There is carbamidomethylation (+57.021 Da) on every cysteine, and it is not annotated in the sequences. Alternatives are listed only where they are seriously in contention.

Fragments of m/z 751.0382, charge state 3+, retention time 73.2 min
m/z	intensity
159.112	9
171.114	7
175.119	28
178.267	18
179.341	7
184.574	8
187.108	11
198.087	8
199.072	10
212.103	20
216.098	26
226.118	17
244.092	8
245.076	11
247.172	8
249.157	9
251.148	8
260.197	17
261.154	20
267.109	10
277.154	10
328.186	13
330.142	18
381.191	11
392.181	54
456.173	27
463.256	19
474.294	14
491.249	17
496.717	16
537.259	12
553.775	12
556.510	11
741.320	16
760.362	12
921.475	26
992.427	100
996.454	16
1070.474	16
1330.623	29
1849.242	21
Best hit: TNNVILHEPQIPNEDFENK
Chance of being right: 90%
Modifications: none
Molecular formula: C98H151N27O34
Theoretical neutral mass: 2250.0917 Da
Error: +0.5 ppm
Share of listed intensity explained: 40%
Backbone bonds with an ion: 6 of 18
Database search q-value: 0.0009
Neutral mass: 2250.093 Da
Stretches of unproven order: T1-N2, V4-E8, P9-I11, P12-D15, F16-E17, N18-K19
Peak labels:
m/z 198.087: b(2)-18
m/z 199.072: b(2)-17
m/z 216.098: b(2)
m/z 261.154: y(2)
m/z 330.142: b(3)
m/z 456.173: int PNED
m/z 496.717: y(8)^2
m/z 537.259: y(4)
m/z 921.475: b(8)
m/z 992.427: y(8)
m/z 1330.623: y(11)

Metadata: Recorded for this sample: organism: Cuerna striata; material: spermatostyles (pooled from several males); extract: SDS-PAGE gel slice, in-gel tryptic digest; fraction: gel slice 3. Digestion enzyme: trypsin. The data come from Orbitrap Fusion Lumos.